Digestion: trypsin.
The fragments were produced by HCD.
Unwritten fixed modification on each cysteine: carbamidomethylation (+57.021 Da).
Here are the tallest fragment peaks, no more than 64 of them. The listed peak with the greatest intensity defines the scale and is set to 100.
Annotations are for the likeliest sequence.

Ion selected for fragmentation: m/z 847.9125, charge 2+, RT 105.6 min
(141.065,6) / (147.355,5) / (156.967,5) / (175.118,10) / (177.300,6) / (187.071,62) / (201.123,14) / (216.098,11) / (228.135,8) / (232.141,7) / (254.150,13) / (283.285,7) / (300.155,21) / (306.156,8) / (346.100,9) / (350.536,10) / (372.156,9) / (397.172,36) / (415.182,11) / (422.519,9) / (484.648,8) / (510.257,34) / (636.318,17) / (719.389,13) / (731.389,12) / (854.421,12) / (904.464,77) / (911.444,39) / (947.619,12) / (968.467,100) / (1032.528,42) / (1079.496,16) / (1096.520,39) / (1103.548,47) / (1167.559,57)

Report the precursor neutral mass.
1693.810 Da, calculated as (m/z − 1.00728) × 2.

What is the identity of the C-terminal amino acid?
Arginine, R.

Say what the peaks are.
[(175.118, "y1"), (232.141, "y2"), (636.318, "y6"), (854.421, "y8"), (911.444, "y9"), (968.467, "y10"), (1096.520, "y11"), (1167.559, "y12"), (415.182, "b4"), (719.389, "y7-CH4SO"), (904.464, "y10-CH4SO"), (1032.528, "y11-CH4SO"), (1079.496, "y11-NH3"), (397.172, "b4-H2O"), (510.257, "b5-H2O"), (201.123, "a2"), (187.071, "int. GE"), (300.155, "int. GEL")]

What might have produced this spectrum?
EVGELAQGGAFGSIM(ox)GR
Confidence: 99%

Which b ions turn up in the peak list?
b4.

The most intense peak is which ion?
At m/z 968.467 the ion is y10, which denotes the last 10 residues (GGAFGSIMGR), charge 1+.

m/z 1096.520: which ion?
m/z 1096.520 corresponds to y11, i.e. the last 11 residues (QGGAFGSIMGR), charge 1+.